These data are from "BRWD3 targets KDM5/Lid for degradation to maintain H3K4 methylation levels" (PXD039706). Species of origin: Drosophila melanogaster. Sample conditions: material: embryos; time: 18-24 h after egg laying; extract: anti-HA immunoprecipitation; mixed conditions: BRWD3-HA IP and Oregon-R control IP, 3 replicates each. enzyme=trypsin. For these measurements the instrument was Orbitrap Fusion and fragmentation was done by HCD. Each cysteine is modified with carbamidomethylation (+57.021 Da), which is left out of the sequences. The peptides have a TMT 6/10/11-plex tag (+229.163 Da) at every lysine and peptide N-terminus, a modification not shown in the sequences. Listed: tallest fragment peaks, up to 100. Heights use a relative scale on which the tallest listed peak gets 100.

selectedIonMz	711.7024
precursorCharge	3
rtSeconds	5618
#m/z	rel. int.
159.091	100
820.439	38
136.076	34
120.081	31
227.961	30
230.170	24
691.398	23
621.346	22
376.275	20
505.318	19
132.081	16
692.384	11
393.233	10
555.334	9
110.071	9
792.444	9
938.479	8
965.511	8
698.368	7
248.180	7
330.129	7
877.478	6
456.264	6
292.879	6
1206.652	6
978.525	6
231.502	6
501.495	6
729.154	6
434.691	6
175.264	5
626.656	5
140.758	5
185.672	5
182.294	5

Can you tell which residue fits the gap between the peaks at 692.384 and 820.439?
gap=128.055; residue=glutamine (Q); residue mass=128.059

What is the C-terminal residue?
Lysine, symbol K.

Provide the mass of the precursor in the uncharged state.
The m/z less the proton mass (1.00728), all multiplied by 3, is 2132.085 Da.

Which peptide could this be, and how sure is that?
YVEAQWYSWWEK, probability 0.99

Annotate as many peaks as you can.
136.076 immonium Y; 159.091 immonium W; 230.170 cleaved tag; 376.275 y1; 393.233 b1; 505.318 y2; 621.346 b3; 691.398 y3; 692.384 b4; 792.444 a5; 820.439 b5; 877.478 y4

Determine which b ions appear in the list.
b1, b3, b4 and b5.

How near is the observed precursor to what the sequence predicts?
Calculated m/z: 711.6997; error: +3.8 ppm.

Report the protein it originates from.
Valine--tRNA ligase (ValRS, A0A0B4KF06), residues 98 to 109 (shared; other genes: 1).

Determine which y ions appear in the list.
y1, y2, y3 and y4.